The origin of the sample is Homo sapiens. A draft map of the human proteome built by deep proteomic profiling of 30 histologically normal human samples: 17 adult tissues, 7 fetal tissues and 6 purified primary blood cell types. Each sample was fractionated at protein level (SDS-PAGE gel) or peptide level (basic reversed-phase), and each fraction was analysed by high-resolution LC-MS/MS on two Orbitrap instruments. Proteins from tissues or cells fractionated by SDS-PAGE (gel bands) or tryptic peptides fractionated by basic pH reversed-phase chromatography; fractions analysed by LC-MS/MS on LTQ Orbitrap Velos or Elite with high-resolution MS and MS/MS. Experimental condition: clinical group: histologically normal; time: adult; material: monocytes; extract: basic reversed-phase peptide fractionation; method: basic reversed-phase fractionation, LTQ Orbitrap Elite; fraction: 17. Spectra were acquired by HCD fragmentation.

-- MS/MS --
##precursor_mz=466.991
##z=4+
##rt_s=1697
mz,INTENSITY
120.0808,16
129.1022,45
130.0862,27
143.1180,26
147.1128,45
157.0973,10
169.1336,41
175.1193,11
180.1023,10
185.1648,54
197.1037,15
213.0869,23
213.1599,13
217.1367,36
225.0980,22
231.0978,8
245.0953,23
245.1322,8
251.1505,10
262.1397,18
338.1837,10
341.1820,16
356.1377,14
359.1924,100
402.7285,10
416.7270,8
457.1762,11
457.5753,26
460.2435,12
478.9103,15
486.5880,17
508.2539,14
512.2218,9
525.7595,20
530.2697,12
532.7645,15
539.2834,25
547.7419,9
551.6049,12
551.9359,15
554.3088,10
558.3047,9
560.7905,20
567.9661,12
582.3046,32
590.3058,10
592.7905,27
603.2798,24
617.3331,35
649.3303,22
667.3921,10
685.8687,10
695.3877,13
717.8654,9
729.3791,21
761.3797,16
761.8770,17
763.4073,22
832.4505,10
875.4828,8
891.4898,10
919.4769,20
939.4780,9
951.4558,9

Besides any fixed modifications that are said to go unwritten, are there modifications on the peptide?
Yes. On the peptide: oxidation on M14.

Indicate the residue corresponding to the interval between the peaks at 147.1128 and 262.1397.
Gap of 115.0269 observed, consistent with residue mass 115.0269 for aspartate (D).

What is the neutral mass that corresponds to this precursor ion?
1863.935 Da, calculated as (m/z − 1.00728) × 4.

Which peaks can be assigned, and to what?
147.1128 -> y1; 262.1397 -> y2; 359.1924 -> y3; 180.1023 -> y3²⁺; 603.2798 -> y5; 592.7905 -> y11²⁺; 649.3303 -> y12²⁺; 717.8654 -> y13²⁺; 478.9103 -> y13³⁺; 761.3797 -> y14²⁺; 551.6049 -> y15³⁺; 213.1599 -> b2; 582.3046 -> b11²⁺; 129.1022 -> y1-H2O; 130.0862 -> y1-NH3; 341.1820 -> y3-H2O; 539.2834 -> y5-CH4SO; 560.7905 -> y11-CH4SO²⁺; 617.3331 -> y12-CH4SO²⁺; 729.3791 -> y14-CH4SO²⁺; 185.1648 -> a2; 338.1837 -> internal SHL; 356.1377 -> internal MSH; 457.1762 -> internal PM(ox)PD; 551.9359 -> y15³⁺ M+1; 761.8770 -> y14²⁺ M+1

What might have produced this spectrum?
VLMSHLGRPDGVPM(ox)PDK
Posterior probability: 0.99